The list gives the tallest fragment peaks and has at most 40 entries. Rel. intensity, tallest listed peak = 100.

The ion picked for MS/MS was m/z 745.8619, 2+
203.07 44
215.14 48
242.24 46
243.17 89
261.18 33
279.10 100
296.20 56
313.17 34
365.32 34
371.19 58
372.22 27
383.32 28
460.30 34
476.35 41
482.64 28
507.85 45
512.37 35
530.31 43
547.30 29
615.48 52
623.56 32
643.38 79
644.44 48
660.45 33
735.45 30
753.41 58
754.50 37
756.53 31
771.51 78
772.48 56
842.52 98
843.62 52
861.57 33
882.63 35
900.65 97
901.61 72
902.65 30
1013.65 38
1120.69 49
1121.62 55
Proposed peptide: IEQPPTSFLQAME [high]
Modified residues: none | Calculated mass: 1489.7123 Da | Bond coverage: 5 of 12 | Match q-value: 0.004 | Precursor neutral mass: 1489.709 Da | Peptide ends: one end was not made by the enzyme | Residues whose order the peaks leave open: I1-E2, P4-S7, F8-L9, Q10-A11, M12-E13
Fragment matches:
203.07 44 ?
215.14 48 a(2)
242.24 46 ?
243.17 89 b(2)
261.18 33 ?
279.10 100 y(2)
296.20 56 ?
313.17 34 ?
365.32 34 ?
371.19 58 b(3)
372.22 27 ?
383.32 28 ?
460.30 34 ?
476.35 41 ?
482.64 28 ?
507.85 45 ?
512.37 35 ?
530.31 43 ?
547.30 29 b(5)-18
615.48 52 ?
623.56 32 ?
643.38 79 ?
644.44 48 ?
660.45 33 ?
735.45 30 b(7)-18
753.41 58 b(7)
754.50 37 b(7) M+1
756.53 31 ?
771.51 78 ?
772.48 56 ?
842.52 98 ?
843.62 52 ?
861.57 33 ?
882.63 35 ?
900.65 97 ?
901.61 72 ?
902.65 30 ?
1013.65 38 b(9)
1120.69 49 y(10)
1121.62 55 ?

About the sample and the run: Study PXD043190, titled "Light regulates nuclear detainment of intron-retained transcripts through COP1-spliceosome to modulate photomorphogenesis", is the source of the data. Sampled organism(s): Arabidopsis thaliana. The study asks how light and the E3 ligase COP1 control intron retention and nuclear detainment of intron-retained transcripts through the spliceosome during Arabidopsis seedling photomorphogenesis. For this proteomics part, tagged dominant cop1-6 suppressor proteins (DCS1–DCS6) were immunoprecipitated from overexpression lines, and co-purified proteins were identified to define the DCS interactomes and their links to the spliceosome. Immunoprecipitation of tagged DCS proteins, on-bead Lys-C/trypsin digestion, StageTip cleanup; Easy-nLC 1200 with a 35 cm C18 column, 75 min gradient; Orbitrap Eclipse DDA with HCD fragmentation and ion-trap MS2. The sample: genotype: DCS4 overexpression (Flag tag); treatment: immunoprecipitation bait DCS4 (Flag tag). Enzyme used for proteolysis: trypsin. Fragmentation = HCD. Fragment masses are of low resolution, good to about 0.5 m/z.